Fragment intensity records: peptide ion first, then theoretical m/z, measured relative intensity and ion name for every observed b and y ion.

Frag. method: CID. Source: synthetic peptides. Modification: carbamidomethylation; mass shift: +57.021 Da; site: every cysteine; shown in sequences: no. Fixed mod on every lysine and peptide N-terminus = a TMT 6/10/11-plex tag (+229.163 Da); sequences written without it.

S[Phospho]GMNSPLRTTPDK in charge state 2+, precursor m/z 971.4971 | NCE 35
376.276 [100] "y(1)"
397.169 [5] "b(1)"
473.780 [7] "y(6)++"
491.303 [5] "y(2)"
530.322 [3] "y(7)++"
576.775 [2] "b(8)++"
578.848 [1] "y(8)++"
585.231 [2] "b(3)"
588.355 [33] "y(3)"
622.364 [1] "y(9)++"
627.299 [2] "b(9)++"
677.823 [2] "b(10)++"
679.385 [3] "y(10)++"
689.403 [14] "y(4)"
699.273 [9] "b(4)"
726.349 [5] "b(11)++"
744.906 [5] "y(11)++"
773.416 [35] "y(12)++"
783.863 [36] "b(12)++"
786.305 [5] "b(5)"
790.451 [9] "y(5)"
883.358 [10] "b(6)"
946.552 [8] "y(6)"
996.442 [3] "b(7)"
1059.636 [1] "y(7)"
1152.543 [7] "b(8)"
1156.689 [16] "y(8)"
1243.721 [8] "y(9)"
1253.591 [1] "b(9)"
1354.639 [5] "b(10)"
1357.764 [2] "y(10)"
1451.692 [5] "b(11)"
1488.804 [4] "y(11)"
1545.826 [10] "y(12)"
1566.719 [40] "b(12)"

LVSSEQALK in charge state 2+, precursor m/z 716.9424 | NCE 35
343.254 [55] "b(1)"
376.276 [50] "y(1)"
442.323 [44] "b(2)"
489.360 [33] "y(2)"
529.355 [23] "b(3)"
560.397 [28] "y(3)"
616.387 [14] "b(4)"
688.456 [36] "y(4)"
745.429 [32] "b(5)"
817.498 [16] "y(5)"
873.488 [29] "b(6)"
904.530 [30] "y(6)"
944.525 [46] "b(7)"
991.562 [100] "y(7)"
1057.609 [42] "b(8)"
1090.631 [79] "y(8)"

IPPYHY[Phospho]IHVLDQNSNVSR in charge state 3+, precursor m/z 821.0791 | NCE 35
262.151 [1] "y(2)"
343.254 [28] "b(1)"
361.219 [2] "y(3)"
402.702 [1] "y(7)++"
419.245 [13] "b(5)++"
440.307 [1] "b(2)"
460.215 [2] "y(8)++"
475.262 [4] "y(4)"
516.757 [1] "y(9)++"
540.759 [23] "b(6)++"
562.294 [6] "y(5)"
566.291 [1] "y(10)++"
597.302 [29] "b(7)++"
634.821 [7] "y(11)++"
665.831 [33] "b(8)++"
676.337 [10] "y(6)"
691.363 [6] "y(12)++"
700.423 [14] "b(4)"
715.365 [35] "b(9)++"
771.907 [20] "b(10)++"
804.396 [47] "y(7)"
812.878 [5] "y(13)++"
829.421 [13] "b(11)++"
837.482 [5] "b(5)"
881.407 [5] "y(14)++"
893.450 [4] "b(12)++"
919.423 [25] "y(8)"
950.471 [6] "b(13)++"
962.939 [7] "y(15)++"
993.987 [3] "b(14)++"
1011.465 [36] "y(16)++"
1032.507 [51] "y(9)"
1051.009 [17] "b(15)++"
1059.991 [100] "y(17)++"
1080.512 [5] "b(6)"
1100.543 [6] "b(16)++"
1131.575 [21] "y(10)"
1144.059 [5] "b(17)++"
1193.596 [13] "b(7)"
1268.634 [15] "y(11)"
1330.655 [1] "b(8)"
1381.718 [4] "y(12)"

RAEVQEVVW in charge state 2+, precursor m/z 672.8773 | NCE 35
205.097 [3] "y(1)"
304.166 [5] "y(2)"
407.243 [4] "b(5)++"
457.308 [3] "b(2)"
471.764 [44] "b(6)++"
521.298 [100] "b(7)++"
570.832 [83] "b(8)++"
586.351 [3] "b(3)"
660.335 [1] "y(5)"
685.419 [2] "b(4)"
813.478 [3] "b(5)"
942.521 [8] "b(6)"
1041.589 [19] "b(7)"
1140.657 [11] "b(8)"

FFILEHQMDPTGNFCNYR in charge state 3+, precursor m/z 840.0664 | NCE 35
377.239 [3] "b(1)"
452.225 [1] "y(3)"
508.792 [12] "b(6)++"
524.307 [4] "b(2)"
564.748 [5] "y(9)++"
572.821 [49] "b(7)++"
612.256 [4] "y(4)"
637.391 [9] "b(3)"
638.341 [14] "b(8)++"
687.782 [8] "y(11)++"
695.855 [100] "b(9)++"
744.381 [2] "b(10)++"
750.475 [12] "b(4)"
751.811 [6] "y(12)++"
759.324 [4] "y(5)"
794.905 [2] "b(11)++"
820.341 [5] "y(13)++"
823.416 [2] "b(12)++"
873.367 [3] "y(6)"
879.518 [32] "b(5)"
880.437 [19] "b(13)++"
930.389 [7] "y(7)"
953.972 [3] "b(14)++"
1016.577 [11] "b(6)"
1031.436 [3] "y(8)"
1033.987 [1] "b(15)++"
1071.480 [2] "y(17)++"
1091.008 [1] "b(16)++"
1128.489 [67] "y(9)"
1144.635 [1] "b(7)"
1172.540 [3] "b(17)++"
1243.516 [12] "y(10)"
1374.557 [10] "y(11)"
1390.703 [3] "b(9)"
1502.615 [2] "y(12)"

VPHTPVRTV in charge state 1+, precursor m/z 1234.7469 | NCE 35
426.291 [2] "b(2)"
474.303 [2] "y(4)"
563.350 [28] "b(3)"
571.356 [24] "y(5)"
664.398 [66] "b(4)"
672.404 [21] "y(6)"
761.451 [2] "b(5)"
809.463 [6] "y(7)"
860.519 [21] "b(6)"
906.516 [100] "y(8)"
1016.620 [54] "b(7)"
1117.668 [41] "b(8)"

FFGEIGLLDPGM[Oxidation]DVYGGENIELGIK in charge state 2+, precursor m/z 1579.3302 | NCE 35
524.307 [1] "b(2)"
546.381 [2] "y(3)"
659.465 [2] "y(4)"
710.371 [8] "b(4)"
788.508 [2] "y(5)"
823.455 [6] "b(5)"
880.477 [5] "b(6)"
993.561 [7] "b(7)"
1015.635 [3] "y(7)"
1106.645 [9] "b(8)"
1144.677 [1] "y(8)"
1201.699 [2] "y(9)"
1221.672 [100] "b(9)"
1224.648 [1] "y(21)++"
1258.720 [6] "y(10)"
1375.746 [2] "b(11)"
1421.784 [3] "y(11)"
1520.852 [11] "y(12)"
1522.781 [3] "b(12)"
1635.879 [3] "y(13)"
1637.808 [4] "b(13)"
1736.877 [2] "b(14)"
1839.936 [1] "y(15)"
1899.940 [2] "b(15)"
1936.989 [73] "y(16)"
1956.961 [1] "b(16)"

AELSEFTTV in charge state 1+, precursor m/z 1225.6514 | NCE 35
430.250 [19] "b(2)"
543.334 [17] "b(3)"
630.366 [22] "b(4)"
683.325 [1] "y(6)"
759.409 [87] "b(5)"
906.477 [100] "b(6)"
1007.525 [84] "b(7)"
1108.572 [60] "b(8)"

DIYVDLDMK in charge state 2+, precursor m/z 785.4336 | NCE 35
345.197 [22] "b(1)"
376.276 [38] "y(1)"
425.731 [2] "y(5)++"
458.281 [13] "b(2)"
475.265 [2] "y(6)++"
507.316 [100] "y(2)"
556.797 [11] "y(7)++"
613.339 [8] "y(8)++"
621.345 [21] "b(3)"
622.343 [16] "y(3)"
720.413 [34] "b(4)"
735.427 [90] "y(4)"
835.440 [81] "b(5)"
850.454 [26] "y(5)"
948.524 [8] "b(6)"
949.523 [15] "y(6)"
1063.551 [91] "b(7)"
1112.586 [30] "y(7)"
1194.591 [18] "b(8)"
1225.670 [26] "y(8)"

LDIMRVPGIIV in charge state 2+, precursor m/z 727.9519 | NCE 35
231.170 [1] "y(2)"
343.254 [10] "b(1)"
344.254 [3] "y(3)"
377.253 [1] "y(7)++"
401.276 [2] "y(4)"
429.757 [6] "b(5)++"
442.773 [4] "y(8)++"
458.281 [37] "b(2)"
479.291 [4] "b(6)++"
498.329 [9] "y(5)"
499.315 [4] "y(9)++"
527.818 [2] "b(7)++"
556.328 [11] "b(8)++"
571.365 [6] "b(3)"
597.397 [5] "y(6)"
612.870 [61] "b(9)++"
669.412 [100] "b(10)++"
702.406 [5] "b(4)"
753.498 [4] "y(7)"
858.507 [5] "b(5)"
884.539 [6] "y(8)"
957.575 [7] "b(6)"
997.623 [25] "y(9)"
1111.650 [2] "b(8)"
1112.650 [13] "y(10)"
1224.734 [10] "b(9)"

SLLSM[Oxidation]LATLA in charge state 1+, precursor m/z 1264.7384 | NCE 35
430.286 [8] "b(2)"
543.370 [21] "b(3)"
630.402 [32] "b(4)"
722.375 [1] "y(7)"
777.438 [30] "b(5)"
835.459 [3] "y(8)"
890.522 [47] "b(6)"
948.543 [4] "y(9)"
961.559 [65] "b(7)"
1062.607 [73] "b(8)"
1175.691 [100] "b(9)"